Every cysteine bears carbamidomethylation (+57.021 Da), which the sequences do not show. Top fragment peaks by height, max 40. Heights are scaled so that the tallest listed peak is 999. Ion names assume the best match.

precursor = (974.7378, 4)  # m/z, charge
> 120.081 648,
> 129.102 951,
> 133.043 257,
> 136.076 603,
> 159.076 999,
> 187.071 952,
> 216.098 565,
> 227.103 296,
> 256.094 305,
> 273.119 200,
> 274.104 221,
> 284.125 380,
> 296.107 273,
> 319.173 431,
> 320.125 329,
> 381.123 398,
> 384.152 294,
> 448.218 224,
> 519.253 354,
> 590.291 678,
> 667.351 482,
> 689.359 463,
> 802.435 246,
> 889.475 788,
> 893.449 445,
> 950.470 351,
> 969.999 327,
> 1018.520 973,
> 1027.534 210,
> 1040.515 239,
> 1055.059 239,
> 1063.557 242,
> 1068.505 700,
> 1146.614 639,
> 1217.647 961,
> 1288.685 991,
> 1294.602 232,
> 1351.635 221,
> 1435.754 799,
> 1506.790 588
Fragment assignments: 319.173 = y_3+ +SGR; 448.218 = y_4+ +E; 519.253 = y_5+ +A; 590.291 = y_6+ +A; 689.359 = y_7+ +V; 802.435 = y_8+ +L; 889.475 = y_9+ +S; 1018.520 = y_10+ +E; 1146.614 = y_11+ +K; 1217.647 = y_12+ +A; 1288.685 = y_13+ +A; 1435.754 = y_14+ +F; 1506.790 = y_15+ +A; 969.999 = y_19++; 1055.059 = y_21++ +GL; 187.071 = b_2+ +DA; 274.104 = b_3+ +S; 1068.505 = b_10+; 1294.602 = b_12+ +PE; 1351.635 = b_13+ +G; 216.098 = y_4-NH3++; 256.094 = b_3-H2O+; 384.152 = b_4-H2O+; 159.076 = a_2+; 1040.515 = a_10+; 227.103 = int(PE); 284.125 = int(PEG); 320.125 = int(FGD); 381.123 = int(CYG); 667.351 = int(PVERAN); 120.081 = immonium F; 133.043 = immonium C(cam); 136.076 = immonium Y
Assignment: DASQPVERANPEGLCYGLFGDLAFAAKESLVAAESGR [99%]
PTMs: only the fixed ones
Error: +9.6 ppm
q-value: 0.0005
Protein match: GATOR2 complex protein WDR24 (WDR24, Q96S15)
Protein's organism: Homo sapiens
Neutral mass: 3894.922 Da
Order taken from the database: D1-A2, Q4-N10, P11-E12, L14-Y16, G17-L18, F19-L22, S35-R37

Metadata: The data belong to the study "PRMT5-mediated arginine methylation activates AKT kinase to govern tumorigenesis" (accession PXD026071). Sample source (organism): Homo sapiens. The study asks whether arginine methylation directly regulates AKT kinase activity and identifies PRMT5-mediated symmetric dimethylation of AKT1 at R391. For mass spectrometry, HA-AKT1 was expressed in HEK293T cells, immunoprecipitated, gel-purified and digested to map the methylation site. HA-AKT1 immunoprecipitated from transfected HEK293T cells, SDS-PAGE band excised, trypsin digested; EASY nLC 1200, C18 50 cm column, 180 min gradient; Orbitrap Fusion Lumos DDA with HCD; MaxQuant search. Conditions of this sample: strain: HEK293T; material: cells; genotype: HA-AKT1 overexpression; time: 48 h post transfection; extract: HA immunoprecipitation, AKT1 gel band. Peptides were generated by digestion with trypsin. Recorded with HCD fragmentation (instrument: Orbitrap Fusion Lumos).